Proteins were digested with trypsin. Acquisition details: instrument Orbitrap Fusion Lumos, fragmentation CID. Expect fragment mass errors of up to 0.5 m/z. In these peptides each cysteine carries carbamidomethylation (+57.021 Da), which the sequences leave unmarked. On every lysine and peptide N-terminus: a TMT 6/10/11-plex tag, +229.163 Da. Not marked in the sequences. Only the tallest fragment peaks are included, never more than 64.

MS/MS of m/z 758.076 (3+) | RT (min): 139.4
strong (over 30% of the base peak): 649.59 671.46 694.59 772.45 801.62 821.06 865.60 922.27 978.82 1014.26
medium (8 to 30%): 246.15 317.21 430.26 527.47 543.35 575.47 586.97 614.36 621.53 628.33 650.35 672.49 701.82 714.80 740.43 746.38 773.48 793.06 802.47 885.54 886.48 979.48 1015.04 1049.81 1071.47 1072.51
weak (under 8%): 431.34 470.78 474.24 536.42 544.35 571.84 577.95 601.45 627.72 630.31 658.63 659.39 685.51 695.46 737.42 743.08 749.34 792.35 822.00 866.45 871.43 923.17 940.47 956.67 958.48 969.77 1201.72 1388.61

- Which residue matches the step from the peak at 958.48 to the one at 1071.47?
  The gap is 112.99, which matches leucine or isoleucine (L/I), residue mass 113.08.

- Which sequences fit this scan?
  EDPWNSITSGALTGAILAAR [99%]

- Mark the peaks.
  246.15 → y2
317.21 → y3
430.26 → y4
431.34 → y4 isotope
474.24 → b2
543.35 → y5
544.35 → y5 isotope
586.97 → b8^2
601.45 → y13^2
614.36 → y6
630.31 → b9^2
671.46 → y7
672.49 → y7 isotope
685.51 → b11-18^2
694.59 → b11^2
701.82 → y15^2
772.45 → y8
773.48 → y8 isotope
792.35 → b13-18^2
801.62 → b13^2
821.06 → b14-18^2
865.60 → b15^2
871.43 → b5
885.54 → y9
886.48 → y9 isotope
922.27 → b16^2
940.47 → b6-18
956.67 → y10
958.48 → b6
978.82 → b17^2
1014.26 → b18^2
1049.81 → b19^2
1071.47 → b7
1072.51 → b7 isotope
1201.72 → y13

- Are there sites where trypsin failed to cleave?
  None.